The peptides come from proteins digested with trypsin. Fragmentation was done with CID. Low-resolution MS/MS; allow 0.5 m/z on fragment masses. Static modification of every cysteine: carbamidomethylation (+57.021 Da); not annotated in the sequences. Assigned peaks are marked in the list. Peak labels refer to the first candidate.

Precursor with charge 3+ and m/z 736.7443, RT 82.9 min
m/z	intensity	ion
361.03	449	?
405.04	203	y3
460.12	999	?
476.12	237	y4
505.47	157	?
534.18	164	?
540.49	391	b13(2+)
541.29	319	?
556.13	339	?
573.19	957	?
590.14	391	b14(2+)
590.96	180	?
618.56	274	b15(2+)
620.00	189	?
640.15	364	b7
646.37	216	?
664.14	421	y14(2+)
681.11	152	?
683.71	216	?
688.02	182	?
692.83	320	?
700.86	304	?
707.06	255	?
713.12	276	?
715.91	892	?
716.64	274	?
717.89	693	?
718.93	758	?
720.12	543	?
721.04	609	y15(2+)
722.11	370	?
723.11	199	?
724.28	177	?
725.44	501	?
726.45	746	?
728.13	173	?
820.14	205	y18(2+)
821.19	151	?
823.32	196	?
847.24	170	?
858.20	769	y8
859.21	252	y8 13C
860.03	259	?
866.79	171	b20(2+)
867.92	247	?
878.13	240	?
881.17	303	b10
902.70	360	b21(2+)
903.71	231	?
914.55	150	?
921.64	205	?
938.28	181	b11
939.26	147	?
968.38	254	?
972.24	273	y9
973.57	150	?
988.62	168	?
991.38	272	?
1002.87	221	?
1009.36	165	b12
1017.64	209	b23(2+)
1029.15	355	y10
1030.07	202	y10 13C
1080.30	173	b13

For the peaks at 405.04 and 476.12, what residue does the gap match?
Observed 71.08, residue mass 71.04, matched to alanine (A).

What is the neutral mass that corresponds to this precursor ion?
2207.211 Da [(m/z − 1.00728) × 3].

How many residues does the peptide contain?
A total of 24 residues.

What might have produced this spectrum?
ITAGLIAGAIGAAVGNPADVAMVR
Assignment confidence: 99%
Other possibilities: n/a

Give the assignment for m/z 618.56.
The annotation at m/z 618.56 is b15(2+), which stands for the first 15 residues (ITAGLIAGAIGAAVG), charge 2+.